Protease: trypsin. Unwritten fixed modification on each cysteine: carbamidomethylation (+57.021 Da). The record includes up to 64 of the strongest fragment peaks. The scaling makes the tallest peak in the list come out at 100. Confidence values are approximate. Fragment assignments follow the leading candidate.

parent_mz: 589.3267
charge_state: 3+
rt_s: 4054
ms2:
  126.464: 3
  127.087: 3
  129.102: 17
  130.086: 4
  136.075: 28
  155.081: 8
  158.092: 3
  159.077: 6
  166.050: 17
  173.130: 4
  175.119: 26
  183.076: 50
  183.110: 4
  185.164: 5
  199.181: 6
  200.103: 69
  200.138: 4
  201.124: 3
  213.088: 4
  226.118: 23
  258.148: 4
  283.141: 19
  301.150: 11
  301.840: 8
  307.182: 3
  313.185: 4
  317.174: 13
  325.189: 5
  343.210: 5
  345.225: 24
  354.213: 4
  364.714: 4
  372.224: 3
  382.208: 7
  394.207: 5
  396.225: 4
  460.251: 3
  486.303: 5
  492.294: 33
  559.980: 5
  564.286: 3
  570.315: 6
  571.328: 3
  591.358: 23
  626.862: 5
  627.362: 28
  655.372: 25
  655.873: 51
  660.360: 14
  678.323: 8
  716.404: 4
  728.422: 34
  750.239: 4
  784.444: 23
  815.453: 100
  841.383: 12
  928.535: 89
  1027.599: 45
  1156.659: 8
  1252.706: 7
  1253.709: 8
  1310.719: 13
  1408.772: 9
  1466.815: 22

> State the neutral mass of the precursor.
1764.958 Da; that is (m/z − 1.00728) times 3.

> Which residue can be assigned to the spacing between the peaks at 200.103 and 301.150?
With a residue mass of 101.048, threonine (T) matches the gap of 101.047.

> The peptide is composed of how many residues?
17 residues long.

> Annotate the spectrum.
175.12 is y1 +R, 345.23 is y3 +GL, 492.29 is y4 +F, 591.36 is y5 +V, 728.42 is y6 +H, 364.71 is y6(2+), 815.45 is y7 +S, 928.54 is y8 +L, 1027.60 is y9 +V, 1252.71 is y11 +PQ, 626.86 is y11(2+), 655.37 is y12(2+) +G, 200.10 is b2 +AQ, 301.15 is b3 +T, 158.09 is y1-17, 183.08 is b2-17, 283.14 is b3-18, 127.09 is int GP-28, 155.08 is int GP, 159.08 is int TG, 173.13 is int LS-28, 201.12 is int LS, 226.12 is int PQ, 325.19 is int PQV, 382.21 is int VGPQ, 1253.71 is y11 M+1

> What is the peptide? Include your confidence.
AQTGVGPQVLSHVFGLR - firm

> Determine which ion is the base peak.
That peak, m/z 815.453, is y7: the last 7 residues (SHVFGLR), charge 1+.

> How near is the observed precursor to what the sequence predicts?
The theoretical value, m/z 589.3284, yields a relative error of -3.0 ppm.

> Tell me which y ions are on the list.
y1, y3, y4, y5, y6, y7, y8, y9, y11 and y12.

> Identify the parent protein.
Dol-P-Man:Man(5)GlcNAc(2)-PP-Dol alpha-1,3-mannosyltransferase (SMACR_03603, A0A8S9A2E4), residues 218 to 234.